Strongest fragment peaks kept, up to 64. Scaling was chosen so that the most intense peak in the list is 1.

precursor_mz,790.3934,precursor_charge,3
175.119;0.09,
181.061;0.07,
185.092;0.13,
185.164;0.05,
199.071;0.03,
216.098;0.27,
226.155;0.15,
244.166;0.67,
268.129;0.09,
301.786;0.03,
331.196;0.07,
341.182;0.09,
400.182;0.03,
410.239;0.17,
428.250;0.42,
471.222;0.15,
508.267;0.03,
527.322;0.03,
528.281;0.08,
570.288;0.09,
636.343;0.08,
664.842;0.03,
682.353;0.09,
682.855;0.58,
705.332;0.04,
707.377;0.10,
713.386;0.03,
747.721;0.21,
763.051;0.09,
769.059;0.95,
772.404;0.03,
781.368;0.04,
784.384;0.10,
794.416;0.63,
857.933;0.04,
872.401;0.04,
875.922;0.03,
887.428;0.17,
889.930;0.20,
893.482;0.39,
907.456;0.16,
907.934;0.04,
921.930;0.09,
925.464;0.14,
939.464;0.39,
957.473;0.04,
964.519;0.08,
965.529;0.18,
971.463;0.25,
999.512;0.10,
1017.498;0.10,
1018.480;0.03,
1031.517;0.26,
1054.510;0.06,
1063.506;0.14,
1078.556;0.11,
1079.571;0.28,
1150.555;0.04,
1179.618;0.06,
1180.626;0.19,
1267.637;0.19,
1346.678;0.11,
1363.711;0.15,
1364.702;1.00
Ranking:
1. IREEFPDRM[Oxidation]M[Oxidation]ATFSVVPSPK [90%]
Theoretical neutral mass: 2368.1555 Da
Mass error: +1.2 ppm
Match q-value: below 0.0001
Stretches of unproven order: I1-E4, F5-P6, R8-M9, M10-S14, P19-K20
Ions assigned: 226.155 [y2-H2O+], 244.166 [y2+], 331.196 [y3+], 410.239 [y4-H2O+], 428.250 [y4+], 508.267 [y10-NH3++], 527.322 [y5+], 528.281 [b4+], 769.059 [precursor-CH4SO+++], 772.404 [b6+], 784.384 [precursor-H2O+++], 872.401 [b14++], 887.428 [b7+], 921.930 [b15++], 971.463 [b16++], 1054.510 [b18-H2O++], 1063.506 [b18++], 1179.618 [y11+]
Probable co-eluting peptide: SQPSTNAVSASNLFR (2+), giving 175.119 [y1+], 216.098 [b2+], 400.182 [b4+], 636.343 [y5+], 794.416 [y7+], 893.482 [y8+], 964.519 [y9+]

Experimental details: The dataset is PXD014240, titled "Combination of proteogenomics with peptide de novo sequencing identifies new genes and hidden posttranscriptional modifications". The sample material stems from Sordaria macrospora. The proteins were cleaved with trypsin.